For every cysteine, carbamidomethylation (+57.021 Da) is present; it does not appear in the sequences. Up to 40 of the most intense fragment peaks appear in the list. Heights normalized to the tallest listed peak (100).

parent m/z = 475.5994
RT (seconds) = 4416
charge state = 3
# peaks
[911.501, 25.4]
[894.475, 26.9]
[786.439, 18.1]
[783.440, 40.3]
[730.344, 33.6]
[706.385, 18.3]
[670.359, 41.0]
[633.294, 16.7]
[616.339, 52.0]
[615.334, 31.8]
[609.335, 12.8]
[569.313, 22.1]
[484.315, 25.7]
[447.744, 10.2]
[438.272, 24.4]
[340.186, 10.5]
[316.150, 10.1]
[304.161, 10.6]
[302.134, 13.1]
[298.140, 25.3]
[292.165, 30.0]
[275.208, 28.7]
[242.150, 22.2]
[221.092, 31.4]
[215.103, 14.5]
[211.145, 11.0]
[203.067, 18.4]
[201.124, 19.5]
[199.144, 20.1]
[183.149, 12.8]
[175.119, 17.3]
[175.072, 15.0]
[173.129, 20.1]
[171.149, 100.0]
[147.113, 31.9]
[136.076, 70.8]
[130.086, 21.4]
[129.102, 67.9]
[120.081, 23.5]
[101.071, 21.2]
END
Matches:
1. VVDSLQLTMYKK (prob. 99%)
Calculated mass: 1423.7745 Da; Intensity explained: 69%; Bond coverage: 8 of 11; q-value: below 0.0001; Measured neutral mass: 1423.776 Da; Residues the ladder does not order: D3-L5
Fragment ions: 101.071 (immonium Q); 129.102 (y1-H2O); 130.086 (y1-NH3); 136.076 (immonium Y); 147.113 (y1); 171.149 (a2); 173.129 (internal-SL-CO); 175.072 (internal-DS-CO); 199.144 (b2); 201.124 (internal-SL); 203.067 (internal-DS); 215.103 (internal-VD); 242.150 (internal-LQ); 275.208 (y2); 292.165 (internal-YK); 298.140 (internal-DSL-H2O); 302.134 (internal-VDS); 316.150 (internal-DSL); 438.272 (y3); 447.744 (y7-NH3²⁺); 569.313 (y4); 670.359 (y5); 783.440 (y6); 894.475 (y7-NH3); 911.501 (y7)

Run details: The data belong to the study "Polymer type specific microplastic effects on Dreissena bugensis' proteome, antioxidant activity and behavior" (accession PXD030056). The sample was taken from Dreissena rostriformis bugensis. The protease here was trypsin. For these measurements the instrument was Q Exactive HF-X.